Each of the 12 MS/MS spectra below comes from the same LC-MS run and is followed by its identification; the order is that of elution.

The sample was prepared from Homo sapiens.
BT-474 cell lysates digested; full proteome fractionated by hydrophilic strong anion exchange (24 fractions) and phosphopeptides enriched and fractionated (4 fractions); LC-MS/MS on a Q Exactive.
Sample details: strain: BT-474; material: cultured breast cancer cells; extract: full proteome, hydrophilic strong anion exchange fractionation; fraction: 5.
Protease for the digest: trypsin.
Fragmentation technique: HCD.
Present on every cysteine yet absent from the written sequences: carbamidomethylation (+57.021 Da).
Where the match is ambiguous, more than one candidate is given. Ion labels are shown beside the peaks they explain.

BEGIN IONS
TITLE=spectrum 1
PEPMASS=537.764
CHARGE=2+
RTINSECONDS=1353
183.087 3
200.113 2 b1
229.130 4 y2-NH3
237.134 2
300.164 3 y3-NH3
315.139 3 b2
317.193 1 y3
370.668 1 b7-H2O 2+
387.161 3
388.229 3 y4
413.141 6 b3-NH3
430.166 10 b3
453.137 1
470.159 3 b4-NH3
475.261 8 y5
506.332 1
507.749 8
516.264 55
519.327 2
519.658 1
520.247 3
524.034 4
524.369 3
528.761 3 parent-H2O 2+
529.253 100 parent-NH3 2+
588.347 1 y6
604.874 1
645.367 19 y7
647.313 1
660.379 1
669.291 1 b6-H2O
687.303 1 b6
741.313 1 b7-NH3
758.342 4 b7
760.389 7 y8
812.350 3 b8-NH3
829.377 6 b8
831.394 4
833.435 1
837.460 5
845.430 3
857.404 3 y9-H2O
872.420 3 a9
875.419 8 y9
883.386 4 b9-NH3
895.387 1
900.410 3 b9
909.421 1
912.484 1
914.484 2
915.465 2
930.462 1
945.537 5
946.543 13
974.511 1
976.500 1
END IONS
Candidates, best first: {"(+43.01)-RDDGLSAAAR": 0.99}

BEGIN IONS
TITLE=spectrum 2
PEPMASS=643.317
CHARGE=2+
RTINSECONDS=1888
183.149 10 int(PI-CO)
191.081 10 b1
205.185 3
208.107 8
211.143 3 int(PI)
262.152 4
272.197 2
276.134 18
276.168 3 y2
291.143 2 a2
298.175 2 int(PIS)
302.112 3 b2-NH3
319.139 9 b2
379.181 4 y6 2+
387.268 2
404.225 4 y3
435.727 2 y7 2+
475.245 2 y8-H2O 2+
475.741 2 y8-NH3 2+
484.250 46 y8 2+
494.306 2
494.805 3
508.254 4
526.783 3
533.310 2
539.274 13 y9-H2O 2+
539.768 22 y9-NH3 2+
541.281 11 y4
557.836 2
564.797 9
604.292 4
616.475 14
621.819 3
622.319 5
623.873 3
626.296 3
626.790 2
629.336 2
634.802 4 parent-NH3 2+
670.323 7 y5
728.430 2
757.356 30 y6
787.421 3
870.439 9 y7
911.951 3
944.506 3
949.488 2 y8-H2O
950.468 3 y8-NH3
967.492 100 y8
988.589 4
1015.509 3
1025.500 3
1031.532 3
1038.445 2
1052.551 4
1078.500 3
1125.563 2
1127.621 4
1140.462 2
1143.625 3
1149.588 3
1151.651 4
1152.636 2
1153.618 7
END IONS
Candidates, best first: {"(+43.01)-FQPISEHQTR": 0.99}

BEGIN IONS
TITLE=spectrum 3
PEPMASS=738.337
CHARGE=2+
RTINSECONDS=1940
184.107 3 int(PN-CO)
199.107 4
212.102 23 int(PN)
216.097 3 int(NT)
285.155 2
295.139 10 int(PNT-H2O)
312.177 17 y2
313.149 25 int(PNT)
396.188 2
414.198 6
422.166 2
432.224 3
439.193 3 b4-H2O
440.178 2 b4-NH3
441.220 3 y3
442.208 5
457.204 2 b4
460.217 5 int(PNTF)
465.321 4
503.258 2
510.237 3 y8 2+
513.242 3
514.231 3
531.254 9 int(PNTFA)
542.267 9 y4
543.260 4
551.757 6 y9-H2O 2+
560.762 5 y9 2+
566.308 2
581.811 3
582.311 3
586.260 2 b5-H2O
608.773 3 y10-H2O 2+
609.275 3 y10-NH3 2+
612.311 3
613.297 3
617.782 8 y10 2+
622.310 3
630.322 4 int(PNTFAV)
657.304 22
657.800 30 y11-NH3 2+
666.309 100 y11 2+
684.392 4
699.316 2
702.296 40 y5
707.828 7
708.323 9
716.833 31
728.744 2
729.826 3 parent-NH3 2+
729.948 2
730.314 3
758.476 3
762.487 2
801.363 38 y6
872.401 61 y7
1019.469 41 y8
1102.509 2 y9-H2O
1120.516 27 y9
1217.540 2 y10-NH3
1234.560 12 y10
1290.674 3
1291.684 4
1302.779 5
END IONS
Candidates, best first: {"(+43.01)-TPNTFAVCTEHR": 0.99}

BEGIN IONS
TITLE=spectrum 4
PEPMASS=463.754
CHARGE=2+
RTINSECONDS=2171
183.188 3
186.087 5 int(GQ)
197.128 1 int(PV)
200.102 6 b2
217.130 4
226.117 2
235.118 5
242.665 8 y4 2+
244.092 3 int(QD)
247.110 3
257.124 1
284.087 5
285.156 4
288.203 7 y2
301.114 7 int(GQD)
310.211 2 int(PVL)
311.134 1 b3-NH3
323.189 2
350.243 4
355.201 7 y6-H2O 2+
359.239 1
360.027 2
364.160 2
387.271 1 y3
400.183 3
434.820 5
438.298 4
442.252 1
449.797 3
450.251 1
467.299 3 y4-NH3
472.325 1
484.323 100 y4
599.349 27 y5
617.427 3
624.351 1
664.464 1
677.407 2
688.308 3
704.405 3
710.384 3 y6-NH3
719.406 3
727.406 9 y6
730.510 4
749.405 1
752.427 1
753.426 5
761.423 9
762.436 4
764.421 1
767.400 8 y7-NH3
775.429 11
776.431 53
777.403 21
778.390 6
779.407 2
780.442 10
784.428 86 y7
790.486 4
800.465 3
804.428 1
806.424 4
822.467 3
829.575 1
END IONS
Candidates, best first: {"(+43.01)-VGQDPVLR": 0.99}

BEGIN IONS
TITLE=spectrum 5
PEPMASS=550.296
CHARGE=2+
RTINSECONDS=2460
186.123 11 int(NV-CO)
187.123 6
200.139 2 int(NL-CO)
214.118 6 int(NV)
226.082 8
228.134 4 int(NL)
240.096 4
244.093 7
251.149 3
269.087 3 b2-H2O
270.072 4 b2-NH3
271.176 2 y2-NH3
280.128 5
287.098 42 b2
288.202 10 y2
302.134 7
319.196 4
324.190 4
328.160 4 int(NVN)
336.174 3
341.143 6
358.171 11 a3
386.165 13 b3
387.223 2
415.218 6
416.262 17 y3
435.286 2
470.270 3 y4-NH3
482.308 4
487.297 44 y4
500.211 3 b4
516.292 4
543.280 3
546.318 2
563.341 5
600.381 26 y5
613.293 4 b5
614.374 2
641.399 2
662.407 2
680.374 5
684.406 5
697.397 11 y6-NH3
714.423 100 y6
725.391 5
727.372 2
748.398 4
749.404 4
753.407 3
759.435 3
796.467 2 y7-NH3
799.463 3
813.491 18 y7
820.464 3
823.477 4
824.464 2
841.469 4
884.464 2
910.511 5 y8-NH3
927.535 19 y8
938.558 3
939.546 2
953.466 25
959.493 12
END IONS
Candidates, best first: {"(+43.01)-ENVNLAQIR": 0.99}

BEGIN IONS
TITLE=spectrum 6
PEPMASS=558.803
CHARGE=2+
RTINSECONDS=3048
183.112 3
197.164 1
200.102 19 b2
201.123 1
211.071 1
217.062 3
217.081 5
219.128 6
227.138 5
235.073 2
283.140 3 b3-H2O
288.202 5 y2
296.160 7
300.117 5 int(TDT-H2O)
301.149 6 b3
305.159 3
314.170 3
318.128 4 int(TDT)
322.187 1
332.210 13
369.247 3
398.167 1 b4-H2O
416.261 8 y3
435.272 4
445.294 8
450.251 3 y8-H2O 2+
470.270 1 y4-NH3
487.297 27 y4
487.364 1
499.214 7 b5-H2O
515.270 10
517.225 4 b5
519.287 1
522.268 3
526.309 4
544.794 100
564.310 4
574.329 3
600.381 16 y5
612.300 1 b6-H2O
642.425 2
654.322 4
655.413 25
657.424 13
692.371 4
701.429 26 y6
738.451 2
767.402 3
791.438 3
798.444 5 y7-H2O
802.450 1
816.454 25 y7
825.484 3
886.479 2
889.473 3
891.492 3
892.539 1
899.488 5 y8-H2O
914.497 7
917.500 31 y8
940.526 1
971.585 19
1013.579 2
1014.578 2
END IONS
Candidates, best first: {"(+43.01)-GVTDTLAQIR": 0.99}

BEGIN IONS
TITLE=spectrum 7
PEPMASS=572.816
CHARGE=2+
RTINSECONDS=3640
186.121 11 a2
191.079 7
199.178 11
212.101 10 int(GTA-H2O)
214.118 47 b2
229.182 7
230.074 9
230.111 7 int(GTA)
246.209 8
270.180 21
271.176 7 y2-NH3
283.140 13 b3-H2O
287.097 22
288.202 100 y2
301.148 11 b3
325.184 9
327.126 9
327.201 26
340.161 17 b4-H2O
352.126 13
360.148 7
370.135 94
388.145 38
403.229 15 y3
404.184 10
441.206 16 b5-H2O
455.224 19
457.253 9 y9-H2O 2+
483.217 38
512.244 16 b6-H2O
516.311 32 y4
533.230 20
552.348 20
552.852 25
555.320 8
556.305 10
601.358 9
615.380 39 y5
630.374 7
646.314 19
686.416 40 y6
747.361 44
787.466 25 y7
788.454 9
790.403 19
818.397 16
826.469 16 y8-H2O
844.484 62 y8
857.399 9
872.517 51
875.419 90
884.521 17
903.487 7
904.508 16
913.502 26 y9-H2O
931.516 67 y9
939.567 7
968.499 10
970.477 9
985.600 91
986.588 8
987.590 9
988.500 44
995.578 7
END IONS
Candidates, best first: {"(+43.01)-GLSGTAVLDLR": 0.99}

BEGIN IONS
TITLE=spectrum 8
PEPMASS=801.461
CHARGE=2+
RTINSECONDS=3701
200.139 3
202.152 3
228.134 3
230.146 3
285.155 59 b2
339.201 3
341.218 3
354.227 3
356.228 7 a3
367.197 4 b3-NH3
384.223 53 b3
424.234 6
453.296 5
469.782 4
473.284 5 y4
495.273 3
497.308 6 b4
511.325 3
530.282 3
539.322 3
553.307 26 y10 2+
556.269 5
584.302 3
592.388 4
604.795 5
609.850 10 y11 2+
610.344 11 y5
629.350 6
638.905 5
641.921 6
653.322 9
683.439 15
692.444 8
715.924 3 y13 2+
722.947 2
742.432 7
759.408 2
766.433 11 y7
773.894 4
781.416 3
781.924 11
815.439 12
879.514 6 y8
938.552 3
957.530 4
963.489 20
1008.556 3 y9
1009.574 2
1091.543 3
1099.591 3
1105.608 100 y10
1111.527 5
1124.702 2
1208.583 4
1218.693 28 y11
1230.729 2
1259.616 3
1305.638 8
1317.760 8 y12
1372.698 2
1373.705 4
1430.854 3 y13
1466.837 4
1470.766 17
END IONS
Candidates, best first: {"(+43.01)-QLVLPELGVHGQLR": 0.99}

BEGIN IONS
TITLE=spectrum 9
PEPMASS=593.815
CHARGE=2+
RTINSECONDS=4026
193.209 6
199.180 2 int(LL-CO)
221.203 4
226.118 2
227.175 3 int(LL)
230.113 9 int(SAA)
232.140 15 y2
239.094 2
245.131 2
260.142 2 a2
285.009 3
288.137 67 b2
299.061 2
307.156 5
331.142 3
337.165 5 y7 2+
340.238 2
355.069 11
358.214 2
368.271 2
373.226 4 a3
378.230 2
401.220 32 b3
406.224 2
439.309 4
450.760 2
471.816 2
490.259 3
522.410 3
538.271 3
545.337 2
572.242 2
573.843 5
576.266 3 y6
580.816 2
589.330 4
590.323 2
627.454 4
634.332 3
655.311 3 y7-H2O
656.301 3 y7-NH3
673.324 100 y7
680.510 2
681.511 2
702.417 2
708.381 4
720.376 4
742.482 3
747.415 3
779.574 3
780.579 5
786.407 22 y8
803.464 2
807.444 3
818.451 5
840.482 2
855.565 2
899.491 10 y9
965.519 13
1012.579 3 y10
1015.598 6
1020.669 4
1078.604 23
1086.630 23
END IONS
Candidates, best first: {"(+43.01)-MLLLPSAADGR": 0.99}

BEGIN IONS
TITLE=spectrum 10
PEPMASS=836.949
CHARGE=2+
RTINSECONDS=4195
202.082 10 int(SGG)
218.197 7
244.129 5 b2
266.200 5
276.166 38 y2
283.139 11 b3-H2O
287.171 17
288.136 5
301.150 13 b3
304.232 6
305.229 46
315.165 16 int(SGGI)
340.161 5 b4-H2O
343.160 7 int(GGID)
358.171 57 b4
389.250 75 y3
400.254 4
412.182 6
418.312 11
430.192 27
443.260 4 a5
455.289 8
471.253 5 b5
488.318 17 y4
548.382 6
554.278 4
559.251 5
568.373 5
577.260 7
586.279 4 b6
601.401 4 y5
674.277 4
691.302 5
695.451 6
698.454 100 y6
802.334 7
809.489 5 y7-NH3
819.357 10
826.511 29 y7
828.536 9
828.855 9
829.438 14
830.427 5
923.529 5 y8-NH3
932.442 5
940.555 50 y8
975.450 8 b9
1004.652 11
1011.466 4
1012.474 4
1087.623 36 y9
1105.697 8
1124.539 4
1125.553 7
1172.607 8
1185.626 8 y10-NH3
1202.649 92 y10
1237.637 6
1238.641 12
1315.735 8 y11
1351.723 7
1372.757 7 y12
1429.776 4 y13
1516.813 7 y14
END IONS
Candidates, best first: {"(+43.01)-LSGGIDFNQPLVITR": 0.99}

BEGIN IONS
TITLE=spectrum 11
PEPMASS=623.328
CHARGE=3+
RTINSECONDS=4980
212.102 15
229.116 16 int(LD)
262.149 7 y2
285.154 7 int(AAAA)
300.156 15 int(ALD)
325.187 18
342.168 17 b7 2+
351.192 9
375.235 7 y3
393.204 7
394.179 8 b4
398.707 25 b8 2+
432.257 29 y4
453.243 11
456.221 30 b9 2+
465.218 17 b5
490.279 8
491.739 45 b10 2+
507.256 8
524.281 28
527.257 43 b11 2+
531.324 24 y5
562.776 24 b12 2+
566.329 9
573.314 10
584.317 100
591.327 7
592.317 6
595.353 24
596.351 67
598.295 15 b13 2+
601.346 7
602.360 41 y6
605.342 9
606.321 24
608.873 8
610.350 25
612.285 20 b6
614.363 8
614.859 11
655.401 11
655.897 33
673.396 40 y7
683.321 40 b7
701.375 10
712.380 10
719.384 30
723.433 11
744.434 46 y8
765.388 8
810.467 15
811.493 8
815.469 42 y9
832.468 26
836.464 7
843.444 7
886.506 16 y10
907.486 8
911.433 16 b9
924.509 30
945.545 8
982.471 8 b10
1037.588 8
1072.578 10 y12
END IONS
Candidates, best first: {"(+43.01)-HAAAAFALDAAAAAAVGLSR": 0.99}

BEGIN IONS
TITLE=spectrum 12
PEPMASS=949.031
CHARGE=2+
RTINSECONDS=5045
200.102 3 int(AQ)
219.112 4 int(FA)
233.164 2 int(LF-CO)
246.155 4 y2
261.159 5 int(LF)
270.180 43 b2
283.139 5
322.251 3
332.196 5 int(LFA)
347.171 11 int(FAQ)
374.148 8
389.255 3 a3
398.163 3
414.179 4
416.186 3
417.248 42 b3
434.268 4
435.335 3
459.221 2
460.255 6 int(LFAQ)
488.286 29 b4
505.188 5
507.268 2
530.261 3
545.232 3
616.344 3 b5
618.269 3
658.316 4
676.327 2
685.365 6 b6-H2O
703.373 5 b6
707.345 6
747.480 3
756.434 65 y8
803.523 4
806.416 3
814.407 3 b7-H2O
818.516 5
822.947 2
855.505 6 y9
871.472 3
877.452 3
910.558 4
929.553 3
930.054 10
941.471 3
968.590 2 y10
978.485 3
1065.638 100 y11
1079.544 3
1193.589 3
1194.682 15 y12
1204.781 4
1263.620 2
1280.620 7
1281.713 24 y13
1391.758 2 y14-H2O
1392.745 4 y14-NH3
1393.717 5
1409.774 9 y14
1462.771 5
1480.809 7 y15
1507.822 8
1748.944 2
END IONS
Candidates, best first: {"(+43.01)-ILFAQSEPLVPSAAALAR": 0.99}